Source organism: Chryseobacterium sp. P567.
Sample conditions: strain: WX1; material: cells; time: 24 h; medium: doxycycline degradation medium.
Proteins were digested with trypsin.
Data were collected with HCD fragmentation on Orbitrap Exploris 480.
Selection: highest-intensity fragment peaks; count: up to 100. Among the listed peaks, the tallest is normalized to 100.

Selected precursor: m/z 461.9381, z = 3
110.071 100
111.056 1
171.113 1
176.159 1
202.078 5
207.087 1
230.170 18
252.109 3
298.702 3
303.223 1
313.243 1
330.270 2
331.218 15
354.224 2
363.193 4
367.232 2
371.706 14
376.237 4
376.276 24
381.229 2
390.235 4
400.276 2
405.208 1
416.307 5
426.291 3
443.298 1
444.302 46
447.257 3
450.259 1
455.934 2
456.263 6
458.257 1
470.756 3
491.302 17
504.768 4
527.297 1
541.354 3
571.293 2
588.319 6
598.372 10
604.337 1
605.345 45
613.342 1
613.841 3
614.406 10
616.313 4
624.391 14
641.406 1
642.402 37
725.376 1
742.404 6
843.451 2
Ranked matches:
1) (tmt)-TLPTHNDK(tmt), 99%
Modifications: a TMT 6/10/11-plex tag on the N-terminus and a TMT 6/10/11-plex tag on K8; Calculated mass: 1382.7924 Da; Precursor mass error: +0.1 ppm; Precursor neutral mass: 1382.792 Da; Stretches of unproven order: none
Identified fragments: 376.28 is y1; 491.30 is y2; 605.35 is y3; 742.40 is y4; 371.71 is y4 2+; 843.45 is y5; 470.76 is y6 2+; 527.30 is y7 2+; 331.22 is b1; 444.30 is b2; 541.35 is b3; 642.40 is b4; 390.24 is b5 2+; 447.26 is b6 2+; 504.77 is b7 2+; 588.32 is y3-NH3; 725.38 is y4-NH3; 363.19 is y4-NH3 2+; 426.29 is b2-H2O; 624.39 is b4-H2O; 381.23 is b5-H2O 2+; 303.22 is a1; 416.31 is a2; 614.41 is a4; 455.93 is parent-H2O 3+; 456.26 is parent-NH3 3+; 252.11 is int(HN); 110.07 is imm(H); 230.17 is intact tag